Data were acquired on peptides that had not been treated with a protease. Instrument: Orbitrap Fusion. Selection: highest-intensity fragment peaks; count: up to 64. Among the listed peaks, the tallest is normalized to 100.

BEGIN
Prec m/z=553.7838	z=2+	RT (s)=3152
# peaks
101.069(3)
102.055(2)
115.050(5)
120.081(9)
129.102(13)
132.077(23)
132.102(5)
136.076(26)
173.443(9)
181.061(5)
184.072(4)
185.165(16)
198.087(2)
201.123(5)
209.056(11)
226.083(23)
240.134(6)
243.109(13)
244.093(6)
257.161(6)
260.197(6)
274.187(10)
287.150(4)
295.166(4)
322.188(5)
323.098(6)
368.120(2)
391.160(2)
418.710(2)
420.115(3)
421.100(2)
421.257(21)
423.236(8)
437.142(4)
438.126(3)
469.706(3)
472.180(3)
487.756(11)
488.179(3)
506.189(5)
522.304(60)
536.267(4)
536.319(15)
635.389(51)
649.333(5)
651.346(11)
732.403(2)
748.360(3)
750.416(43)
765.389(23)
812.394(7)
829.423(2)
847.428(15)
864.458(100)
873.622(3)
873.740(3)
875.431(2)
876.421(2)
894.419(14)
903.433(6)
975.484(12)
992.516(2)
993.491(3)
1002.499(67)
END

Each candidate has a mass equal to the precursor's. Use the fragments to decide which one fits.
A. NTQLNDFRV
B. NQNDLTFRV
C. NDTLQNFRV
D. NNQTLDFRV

Option B. The matched b and y ions number 3 for A, 9 for B, 3 for C and 4 for D.

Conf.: secure, 99%
Matched peaks: y2 (274.187); y3 (421.257); y4 (522.304); y5 (635.389); y6 (750.416); y7 (864.458); y8 (992.516); b2 (243.109); b4 (472.180); y2-NH3 (257.161); y6-H2O (732.403); y7-NH3 (847.428); y8-NH3 (975.484); y8-H2O^2+ (487.756); b2-NH3 (226.083); immonium Q (101.069); immonium F (120.081)